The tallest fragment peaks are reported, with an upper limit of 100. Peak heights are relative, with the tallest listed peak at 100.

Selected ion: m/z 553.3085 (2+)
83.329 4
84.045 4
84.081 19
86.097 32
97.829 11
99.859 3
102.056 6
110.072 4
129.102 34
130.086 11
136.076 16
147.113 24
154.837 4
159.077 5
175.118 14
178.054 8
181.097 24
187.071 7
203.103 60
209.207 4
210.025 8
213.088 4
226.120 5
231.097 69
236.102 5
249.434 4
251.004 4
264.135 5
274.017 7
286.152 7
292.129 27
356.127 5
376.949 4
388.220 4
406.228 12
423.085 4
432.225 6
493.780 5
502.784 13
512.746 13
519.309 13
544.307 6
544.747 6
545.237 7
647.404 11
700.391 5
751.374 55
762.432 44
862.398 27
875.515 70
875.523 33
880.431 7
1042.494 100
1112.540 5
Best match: TELDKIASTK
Confidence: secure
Modified residues: none
Calculated mass: 1104.6027 Da
Bond coverage: 7 of 9
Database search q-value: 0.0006
Precursor neutral mass: 1104.602 Da
Stretches of unproven order: A7-T9
Identified fragments:
231.097,b2
203.103,a2
762.432,y7
129.102,y1-18
875.523,y8
86.097,immonium L/I
147.113,y1
84.081,immonium K-17
502.784,y9^2+
519.309,y5
406.228,y4
130.086,y1-17
647.404,y6
102.056,immonium E
544.307,p-18^2+
493.780,y9-18^2+
700.391,b6
388.220,y4-18
84.045,immonium E-18
213.088,b2-18

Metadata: Sample species: Flavobacterium johnsoniae. Recorded for this sample: strain: CJ1827 (streptomycin-resistant derivative of ATCC 17061); material: cell lysate; medium: Casitone Yeast Extract (CYE); extract: anti-GFP co-immunoprecipitation after DSSO cross-linking. The digest was prepared with trypsin. MS instrument: Q Exactive Plus. Where isotope peaks gave a fragment's charge, it was converted to its singly charged m/z.